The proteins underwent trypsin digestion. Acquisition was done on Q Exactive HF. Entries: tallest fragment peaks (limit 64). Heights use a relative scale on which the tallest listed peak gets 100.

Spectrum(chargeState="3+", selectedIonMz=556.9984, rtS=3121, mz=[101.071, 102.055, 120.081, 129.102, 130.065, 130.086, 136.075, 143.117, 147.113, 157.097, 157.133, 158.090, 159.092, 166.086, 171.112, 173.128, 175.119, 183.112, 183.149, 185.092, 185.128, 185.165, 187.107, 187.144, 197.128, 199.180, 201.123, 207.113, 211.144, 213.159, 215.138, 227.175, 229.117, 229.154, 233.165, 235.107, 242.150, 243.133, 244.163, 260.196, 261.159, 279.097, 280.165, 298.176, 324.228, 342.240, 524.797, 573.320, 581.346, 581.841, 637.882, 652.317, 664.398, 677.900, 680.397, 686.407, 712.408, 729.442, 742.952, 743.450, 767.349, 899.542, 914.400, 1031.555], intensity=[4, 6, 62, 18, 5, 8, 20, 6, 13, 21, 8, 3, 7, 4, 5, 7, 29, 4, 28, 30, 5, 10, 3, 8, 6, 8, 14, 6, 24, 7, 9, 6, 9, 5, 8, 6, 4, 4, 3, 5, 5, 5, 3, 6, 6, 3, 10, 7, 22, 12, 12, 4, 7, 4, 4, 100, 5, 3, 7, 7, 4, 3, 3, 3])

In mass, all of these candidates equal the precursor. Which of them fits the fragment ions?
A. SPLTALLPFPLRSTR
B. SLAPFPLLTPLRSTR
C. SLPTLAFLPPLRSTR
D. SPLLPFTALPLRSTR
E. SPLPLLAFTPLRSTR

Answer: E
Matched b and y ion counts: 6 for A, 3 for B, 5 for C, 7 for D and 9 for E.

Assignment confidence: confident, 99%
Matched peaks: 175.119 y_1, 729.442 y_6, 524.797 y_9++, 581.346 y_10++, 637.882 y_11++, 686.407 y_12++, 742.952 y_13++, 185.092 b_2, 298.176 b_3, 158.090 y_1-NH3, 712.408 y_6-NH3, 1031.555 y_9-NH3, 677.900 y_12-NH3++, 280.165 b_3-H2O, 157.097 a_2, 157.133 internal LA-CO, 183.149 internal PL-CO, 185.128 internal LA, 199.180 internal LL-CO, 211.144 internal PL, 227.175 internal LL, 324.228 internal LPL, 120.081 imm(F), 743.450 y_13++ iso1